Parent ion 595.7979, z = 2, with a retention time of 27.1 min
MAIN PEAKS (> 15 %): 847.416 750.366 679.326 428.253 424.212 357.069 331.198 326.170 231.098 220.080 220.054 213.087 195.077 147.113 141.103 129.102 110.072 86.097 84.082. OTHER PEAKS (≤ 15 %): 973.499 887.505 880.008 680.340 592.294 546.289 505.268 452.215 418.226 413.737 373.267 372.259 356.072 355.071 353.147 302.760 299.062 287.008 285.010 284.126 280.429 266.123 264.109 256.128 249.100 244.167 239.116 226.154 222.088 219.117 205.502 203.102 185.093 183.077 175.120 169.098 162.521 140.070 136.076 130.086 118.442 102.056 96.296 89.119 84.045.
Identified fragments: Imm-E-H2O (84.045), Imm-K-NH3 (84.082), Imm-L/I (86.097), a1 (102.056), y1-H2O (129.102), y1-NH3 (130.086), PA-CO internal (141.103), y1 (147.113), PA internal (169.098), SP internal (185.093), a2 (203.102), b2-H2O (213.087), b2 (231.098), PAS internal (256.128), b3-H2O (326.170), y3 (331.198), y4 (418.226), y9(2+) (424.212), y6 (592.294), y7 (679.326), y8 (750.366), y9 (847.416)
Sequence: ETIPASSSSPSK
Match confidence: very strong
PTMs: none; Share of listed intensity explained: 60%; From protein: Phosphatidylserine synthase (Pss, Q9VPD3); Position in protein: 475-486; Organism: Drosophila melanogaster; Order not shown by the fragments: E1-T2, P10-S11

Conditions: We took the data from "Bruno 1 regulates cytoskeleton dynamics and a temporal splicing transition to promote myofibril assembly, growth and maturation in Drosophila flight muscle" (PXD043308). The sample originates from Drosophila melanogaster. Conditions of this sample: material: flight muscle. The peptides come from proteins digested with trypsin. Fragmentation: HCD; instrument: Q Exactive HF.